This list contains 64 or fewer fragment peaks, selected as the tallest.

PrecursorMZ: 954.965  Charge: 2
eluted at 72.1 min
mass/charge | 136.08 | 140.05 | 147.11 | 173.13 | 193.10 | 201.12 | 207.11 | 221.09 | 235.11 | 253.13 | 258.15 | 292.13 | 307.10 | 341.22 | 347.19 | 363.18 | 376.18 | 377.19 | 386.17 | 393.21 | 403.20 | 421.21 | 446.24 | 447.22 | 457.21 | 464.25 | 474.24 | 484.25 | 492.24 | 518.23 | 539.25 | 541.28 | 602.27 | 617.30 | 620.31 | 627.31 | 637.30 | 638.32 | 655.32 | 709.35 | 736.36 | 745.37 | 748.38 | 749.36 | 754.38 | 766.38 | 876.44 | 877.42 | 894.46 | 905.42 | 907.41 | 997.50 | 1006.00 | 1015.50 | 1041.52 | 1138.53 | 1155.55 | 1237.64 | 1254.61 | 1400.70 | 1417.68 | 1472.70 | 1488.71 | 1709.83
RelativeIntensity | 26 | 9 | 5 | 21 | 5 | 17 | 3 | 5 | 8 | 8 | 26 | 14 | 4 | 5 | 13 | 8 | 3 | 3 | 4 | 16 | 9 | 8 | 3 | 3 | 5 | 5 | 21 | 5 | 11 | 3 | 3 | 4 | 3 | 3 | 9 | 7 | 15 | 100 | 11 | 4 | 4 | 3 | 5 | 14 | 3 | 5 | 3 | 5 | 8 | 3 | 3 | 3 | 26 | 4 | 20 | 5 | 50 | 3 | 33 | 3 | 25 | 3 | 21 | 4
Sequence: SLGYAYVNFQQPGHAEK (99%)
Modifications: none | Matched intensity: 85% | Source protein: Polyadenylate-binding protein (NEMVEDRAFT_v1g230864, A7SSV8) | Neutral mass: 1907.915 Da | Stretches of unproven order: S1-L2, A15-E16
Peaks accounted for: 136.08 imm. Y; 147.11 y1; 173.13 a2; 193.10 internal-GY-CO; 201.12 b2; 207.11 internal-YA-CO; 221.09 internal-GY; 235.11 internal-YA; 258.15 b3; 292.13 internal-GYA; 347.19 y3; 363.18 internal-PGHA; 393.21 a4; 403.20 b4-H2O; 421.21 b4; 464.25 a5; 474.24 b5-H2O; 484.25 y4; 492.24 b5; 518.23 internal-NFQQ; 541.28 y5; 620.31 y6-H2O; 627.31 a6; 637.30 b6-H2O; 638.32 y6; 655.32 b6; 709.35 y12^2; 736.36 b7-H2O; 748.38 y7-H2O; 749.36 y7-NH3; 754.38 b7; 766.38 y7; 876.44 y8-H2O; 877.42 y8-NH3; 894.46 y8; 997.50 b9-H2O; 1015.50 b9; 1041.52 y9; 1138.53 y10-NH3; 1155.55 y10; 1254.61 y11; 1417.68 y12; 1488.71 y13

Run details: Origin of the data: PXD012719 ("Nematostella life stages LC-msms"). The biological source of the sample is Nematostella vectensis. The protein sample was treated with trypsin for digestion. The spectra come from Q Exactive, and fragmentation was by HCD.